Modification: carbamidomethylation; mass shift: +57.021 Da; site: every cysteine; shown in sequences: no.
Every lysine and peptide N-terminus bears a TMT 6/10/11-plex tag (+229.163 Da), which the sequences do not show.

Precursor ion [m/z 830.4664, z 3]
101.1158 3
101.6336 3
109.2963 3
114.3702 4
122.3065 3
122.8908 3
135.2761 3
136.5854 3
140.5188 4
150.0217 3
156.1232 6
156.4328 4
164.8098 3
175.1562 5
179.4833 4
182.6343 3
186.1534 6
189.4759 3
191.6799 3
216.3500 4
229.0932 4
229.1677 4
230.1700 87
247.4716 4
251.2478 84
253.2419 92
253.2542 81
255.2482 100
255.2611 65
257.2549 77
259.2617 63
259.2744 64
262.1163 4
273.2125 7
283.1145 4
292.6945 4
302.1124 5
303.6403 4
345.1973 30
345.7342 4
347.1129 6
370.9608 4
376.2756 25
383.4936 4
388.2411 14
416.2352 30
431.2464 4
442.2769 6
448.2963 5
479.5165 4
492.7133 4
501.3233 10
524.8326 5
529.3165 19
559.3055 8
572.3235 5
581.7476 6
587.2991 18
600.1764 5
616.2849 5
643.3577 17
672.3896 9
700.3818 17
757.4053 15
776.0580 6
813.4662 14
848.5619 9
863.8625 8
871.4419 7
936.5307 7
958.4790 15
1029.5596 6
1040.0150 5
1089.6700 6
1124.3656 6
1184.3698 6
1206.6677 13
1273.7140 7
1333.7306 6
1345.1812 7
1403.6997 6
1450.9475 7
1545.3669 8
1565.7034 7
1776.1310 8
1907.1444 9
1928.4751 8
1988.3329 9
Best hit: DAINNNSVLIDQDKDK (confidence 99%)
Molecular formula: C98[13C]12H184N25[15N]3O36
Monoisotopic mass: 2488.3742 Da
Source protein: Solute carrier family 7 (L-type amino acid transporter), member 9 (MGAL_10B087728, A0A8B6DH07)
Species: Mytilus galloprovincialis
Residues the ladder does not order: V8-I10, D11-D13, K14-D15
Peaks accounted for: intact tag at 230.1700, b1 at 345.1973, b2 at 416.2352, y1 at 376.2756, b3 at 529.3165, b4 at 643.3577, b7 at 958.4790, b5 at 757.4053, a2 at 388.2411, y6 at 1206.6677, a3 at 501.3233, y3 at 848.5619, b6 at 871.4419

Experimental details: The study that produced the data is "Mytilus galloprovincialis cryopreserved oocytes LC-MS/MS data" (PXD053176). The sample originates from Mytilus galloprovincialis. The study tests how two cryoprotectants, dimethyl sulfoxide and ethylene glycol, affect Mediterranean mussel oocytes, either alone with flash freezing or followed by monitored slow freezing, against seawater controls. Oocytes from four females were split into five treatments. The 20 samples were TMT-labelled and pooled, so each run holds a mix of conditions. The sample: material: oocytes; multiplexed conditions: seawater control, DMSO 1.5 M, ethylene glycol 1.5 M, each cryoprotectant with flash freezing or monitored slow freezing; fraction: 4. The sample was digested using trypsin. The measurements were made on LTQ Orbitrap Elite.